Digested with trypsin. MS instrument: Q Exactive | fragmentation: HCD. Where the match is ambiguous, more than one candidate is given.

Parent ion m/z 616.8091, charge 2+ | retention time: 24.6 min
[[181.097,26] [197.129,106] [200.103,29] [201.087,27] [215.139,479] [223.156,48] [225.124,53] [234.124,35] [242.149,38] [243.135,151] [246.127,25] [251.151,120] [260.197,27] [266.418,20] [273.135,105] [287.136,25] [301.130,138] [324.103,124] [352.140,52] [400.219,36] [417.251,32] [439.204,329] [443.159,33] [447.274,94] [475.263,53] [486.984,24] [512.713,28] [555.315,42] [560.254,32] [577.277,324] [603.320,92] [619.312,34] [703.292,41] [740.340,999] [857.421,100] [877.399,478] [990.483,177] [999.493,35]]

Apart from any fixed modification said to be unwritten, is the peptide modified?
Yes. The peptide carries the following: carbamidomethylation on C6.

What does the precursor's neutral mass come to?
It is 1231.604 Da, since (m/z − 1.00728) × 2 gives that value.

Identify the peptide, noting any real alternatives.
  ELLHYC(+57.02)LER (firm, 99%)

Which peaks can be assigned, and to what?
577.28 is y4, 740.34 is y5, 877.40 is y6, 439.20 is y6++, 990.48 is y7, 243.14 is b2, 287.14 is y2-NH3, 400.22 is y3-NH3, 560.25 is y4-NH3, 225.12 is b2-H2O, 475.26 is b4-H2O, 215.14 is a2, 223.16 is int(LH-CO), 251.15 is int(LH), 273.14 is int(HY-CO), 301.13 is int(HY), 324.10 is int(YC(+57.02))

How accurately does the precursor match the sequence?
With a calculated m/z of 616.8082, the error comes to +1.4 ppm.